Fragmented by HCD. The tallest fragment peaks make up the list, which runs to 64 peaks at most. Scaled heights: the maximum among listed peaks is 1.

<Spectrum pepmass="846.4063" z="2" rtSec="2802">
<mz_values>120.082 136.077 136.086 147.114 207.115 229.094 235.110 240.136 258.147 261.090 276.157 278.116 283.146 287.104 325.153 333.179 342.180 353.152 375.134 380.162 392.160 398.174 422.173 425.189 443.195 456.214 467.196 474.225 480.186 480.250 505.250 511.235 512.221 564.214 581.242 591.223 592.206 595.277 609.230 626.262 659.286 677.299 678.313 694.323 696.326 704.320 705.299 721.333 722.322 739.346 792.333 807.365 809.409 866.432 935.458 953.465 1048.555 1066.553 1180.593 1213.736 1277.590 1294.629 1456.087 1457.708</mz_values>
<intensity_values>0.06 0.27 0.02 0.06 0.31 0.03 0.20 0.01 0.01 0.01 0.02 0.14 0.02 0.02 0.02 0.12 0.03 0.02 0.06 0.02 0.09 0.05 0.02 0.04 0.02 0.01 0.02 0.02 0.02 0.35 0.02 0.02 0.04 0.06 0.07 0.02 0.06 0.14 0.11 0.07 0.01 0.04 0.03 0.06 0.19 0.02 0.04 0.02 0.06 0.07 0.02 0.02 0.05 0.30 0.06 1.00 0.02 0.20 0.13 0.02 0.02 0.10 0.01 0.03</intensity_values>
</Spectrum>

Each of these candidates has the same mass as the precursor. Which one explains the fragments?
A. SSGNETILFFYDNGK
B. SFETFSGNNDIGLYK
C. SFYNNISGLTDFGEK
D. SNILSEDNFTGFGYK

C, peptide SFYNNISGLTDFGEK. Counting the matched b and y ions gives 1 for A, 3 for B, 18 for C and 1 for D.

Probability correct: 0.99
Ion assignments: y1 (147.114); y2 (276.157); y3 (333.179); y4 (480.250); y5 (595.277); y6 (696.326); y7 (809.409); y8 (866.432); y9 (953.465); y10 (1066.553); y11 (1180.593); y12 (1294.629); y13 (1457.708); b2 (235.110); b3 (398.174); b4 (512.221); b5 (626.262); b6 (739.346); y2-H2O (258.147); y6-H2O (678.313); y9-H2O (935.458); b3-H2O (380.162); b5-NH3 (609.230); b6-H2O (721.333); b6-NH3 (722.322); a2 (207.115); NN internal (229.094); YN internal (278.116); NNI internal (342.180); YNN internal (392.160); FYN internal (425.189); immonium F (120.082); immonium Y (136.077)